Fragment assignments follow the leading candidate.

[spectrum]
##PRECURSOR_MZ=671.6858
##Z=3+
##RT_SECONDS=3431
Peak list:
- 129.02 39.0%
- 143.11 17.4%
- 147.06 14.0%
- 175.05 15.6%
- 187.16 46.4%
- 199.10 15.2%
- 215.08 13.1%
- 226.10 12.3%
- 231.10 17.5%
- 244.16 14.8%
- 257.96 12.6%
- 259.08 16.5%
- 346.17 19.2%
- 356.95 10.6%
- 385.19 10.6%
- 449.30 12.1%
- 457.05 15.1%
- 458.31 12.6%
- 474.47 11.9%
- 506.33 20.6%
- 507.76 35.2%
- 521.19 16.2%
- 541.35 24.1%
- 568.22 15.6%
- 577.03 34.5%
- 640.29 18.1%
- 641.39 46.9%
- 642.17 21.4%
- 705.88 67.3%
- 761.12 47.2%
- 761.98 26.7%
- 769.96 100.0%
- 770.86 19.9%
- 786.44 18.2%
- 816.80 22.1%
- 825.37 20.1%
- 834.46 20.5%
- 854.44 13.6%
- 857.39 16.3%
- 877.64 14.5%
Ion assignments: {"175.05": "y1", "231.10": "a2", "259.08": "b2", "346.17": "b3", "385.19": "y10(3+) or y6(2+)", "449.30": "y7(2+)", "541.35": "y9(2+)", "577.03": "y10(2+)", "640.29": "y5", "641.39": "y11(2+)", "705.88": "y12(2+)", "761.12": "y13-H2O(2+)", "769.96": "y13(2+)", "834.46": "y14(2+)"}
Peptide candidates:
* (pyro)-QFSEQEEAALKEPIVRR, probability 99%
Molecular formula: C88H141N25O29 | Explained intensity: 48% | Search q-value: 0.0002 | Order not fixed by the main ion series: Q1-F2, A9-L10, K11-E12, P13-R16

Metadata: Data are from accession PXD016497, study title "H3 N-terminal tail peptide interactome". Organism: Xenopus laevis. Sample conditions: material: egg extract; extract: biotinylated H3.3 N-terminal tail peptide pull-down, streptavidin beads. Proteins were subjected to digestion with trypsin. Peptides were fragmented with HCD and the spectra were recorded on Orbitrap Fusion. Fragment tolerance: 0.5 m/z.